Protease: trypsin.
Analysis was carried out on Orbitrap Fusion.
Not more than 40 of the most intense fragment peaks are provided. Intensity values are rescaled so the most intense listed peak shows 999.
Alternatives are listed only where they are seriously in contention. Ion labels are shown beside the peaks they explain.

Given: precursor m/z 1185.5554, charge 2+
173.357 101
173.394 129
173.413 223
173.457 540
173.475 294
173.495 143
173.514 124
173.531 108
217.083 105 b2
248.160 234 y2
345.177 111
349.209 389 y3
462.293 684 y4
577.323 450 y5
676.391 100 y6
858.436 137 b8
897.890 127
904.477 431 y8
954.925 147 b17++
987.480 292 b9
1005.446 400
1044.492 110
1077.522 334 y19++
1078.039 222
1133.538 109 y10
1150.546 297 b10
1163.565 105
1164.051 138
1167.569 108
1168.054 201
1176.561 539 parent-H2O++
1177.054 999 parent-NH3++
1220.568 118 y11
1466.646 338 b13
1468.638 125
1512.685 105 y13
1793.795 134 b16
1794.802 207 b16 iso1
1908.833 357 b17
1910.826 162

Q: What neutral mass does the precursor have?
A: Take the m/z, subtract 1.00728, multiply what remains by 2, and you get 2369.096 Da.

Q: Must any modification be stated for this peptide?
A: No modifications to list.

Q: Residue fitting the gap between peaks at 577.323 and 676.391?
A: Gap of 99.068 observed, consistent with residue mass 99.068 for valine (V).

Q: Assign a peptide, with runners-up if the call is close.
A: SEGVITRDEYSNDNNVDLTTK
Probability: 99%
Lower-ranked matches: none found

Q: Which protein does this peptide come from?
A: 4-hydroxy-3-methylbut-2-enyl diphosphate reductase (ispH, A0A3E2VFB0, Enterocloster citroniae), residues 334 to 354; number of other genes with the same peptide: 1.

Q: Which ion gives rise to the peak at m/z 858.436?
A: m/z 858.436: b8, the first 8 residues (SEGVITRD), charge 1+.

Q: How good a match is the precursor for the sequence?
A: Calculation gives m/z 1185.5564, hence an error of -0.9 ppm.

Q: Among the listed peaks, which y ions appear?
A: y2, y3, y4, y5, y6, y8, y10, y11, y13 and y19.